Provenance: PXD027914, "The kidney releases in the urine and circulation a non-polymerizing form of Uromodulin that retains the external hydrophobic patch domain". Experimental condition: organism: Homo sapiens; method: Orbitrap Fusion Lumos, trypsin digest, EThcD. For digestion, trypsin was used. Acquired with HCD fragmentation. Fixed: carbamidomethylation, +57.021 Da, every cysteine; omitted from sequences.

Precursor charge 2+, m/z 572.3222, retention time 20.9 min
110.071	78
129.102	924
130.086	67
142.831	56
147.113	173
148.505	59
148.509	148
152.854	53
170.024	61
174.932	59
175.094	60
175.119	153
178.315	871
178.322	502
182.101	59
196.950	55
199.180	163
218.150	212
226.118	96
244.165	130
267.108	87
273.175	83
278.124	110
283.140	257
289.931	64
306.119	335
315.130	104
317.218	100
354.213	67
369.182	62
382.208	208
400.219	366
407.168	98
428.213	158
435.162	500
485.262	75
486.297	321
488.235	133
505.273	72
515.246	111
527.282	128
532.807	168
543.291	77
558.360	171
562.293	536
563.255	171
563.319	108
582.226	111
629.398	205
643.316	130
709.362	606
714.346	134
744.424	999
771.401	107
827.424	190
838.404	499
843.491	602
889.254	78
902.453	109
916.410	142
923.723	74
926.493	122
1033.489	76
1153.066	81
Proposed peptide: GDKVDAGAIVAK
P(correct): 0.99
PTMs: none; Calculated mass: 1142.6295 Da; Mass error: +0.3 ppm; Cleavage: one end was not made by the enzyme; Order not shown by the fragments: G1-D2, G7-A8
Matched peaks: y8 = 744.42, y1-H2O = 129.10, y9 = 843.49, b4 = 400.22, y10(2+) = 486.30, b3-H2O = 283.14, y2 = 218.15, b4-H2O = 382.21, y7 = 629.40, b9 = 827.42, y1 = 147.11, y6 = 558.36, b8 = 714.35, b10 = 926.49, b5 = 515.25, precursor-H2O(2+) = 563.32, int. DAGA = 315.13, y3 = 317.22, y1-NH3 = 130.09